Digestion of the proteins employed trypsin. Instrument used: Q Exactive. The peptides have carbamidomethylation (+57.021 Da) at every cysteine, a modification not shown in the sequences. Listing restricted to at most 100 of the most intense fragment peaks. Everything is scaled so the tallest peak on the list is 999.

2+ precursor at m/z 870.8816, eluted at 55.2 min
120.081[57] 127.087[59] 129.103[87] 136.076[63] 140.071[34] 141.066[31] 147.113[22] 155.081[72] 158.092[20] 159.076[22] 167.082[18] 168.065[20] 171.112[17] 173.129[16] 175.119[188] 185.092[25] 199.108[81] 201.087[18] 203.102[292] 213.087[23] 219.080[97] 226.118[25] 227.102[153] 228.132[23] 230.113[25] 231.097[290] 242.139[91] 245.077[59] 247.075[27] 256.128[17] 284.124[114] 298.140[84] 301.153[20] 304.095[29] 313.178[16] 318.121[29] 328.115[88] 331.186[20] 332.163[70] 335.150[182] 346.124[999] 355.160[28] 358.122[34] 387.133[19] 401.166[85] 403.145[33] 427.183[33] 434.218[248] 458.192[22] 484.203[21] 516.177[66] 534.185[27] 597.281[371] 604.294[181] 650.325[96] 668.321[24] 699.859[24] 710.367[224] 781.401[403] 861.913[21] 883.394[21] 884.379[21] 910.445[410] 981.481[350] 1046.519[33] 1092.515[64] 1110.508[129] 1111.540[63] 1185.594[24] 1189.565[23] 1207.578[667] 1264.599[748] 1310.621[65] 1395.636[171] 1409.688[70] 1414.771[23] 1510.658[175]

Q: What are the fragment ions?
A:
GP-CO internal: 127.087
imm(Y): 136.076
GP internal: 155.081
y1-NH3: 158.092
y1: 175.119
PE-CO internal: 199.108
EA internal: 201.087
a2: 203.102
b2-H2O: 213.087
DM-CO internal: 219.080
PE internal: 227.102
b2: 231.097
ED internal: 245.077
DM internal: 247.075
GPE internal: 284.124
PEA internal: 298.140
DMG internal: 304.095
y2-NH3: 318.121
b3-H2O: 328.115
y2: 335.150
b3: 346.124
GPEA internal: 355.160
EAEA internal: 401.166
PEAE internal: 427.183
y3: 434.218
b5-H2O: 516.177
b5: 534.185
y4: 597.281
y10++: 604.294
y5: 710.367
y6: 781.401
y7: 910.445
y8: 981.481
y9-H2O: 1092.515
y10-H2O: 1189.565
y10: 1207.578
y11: 1264.599
y12: 1395.636
y13: 1510.658

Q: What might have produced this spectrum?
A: TEDMGPEAEALYVCR - confident

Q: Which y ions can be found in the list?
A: y1, y2, y3, y4, y5, y6, y7, y8, y10, y11, y12 and y13.

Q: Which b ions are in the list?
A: b2, b3 and b5.

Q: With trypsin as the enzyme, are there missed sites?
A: None were missed.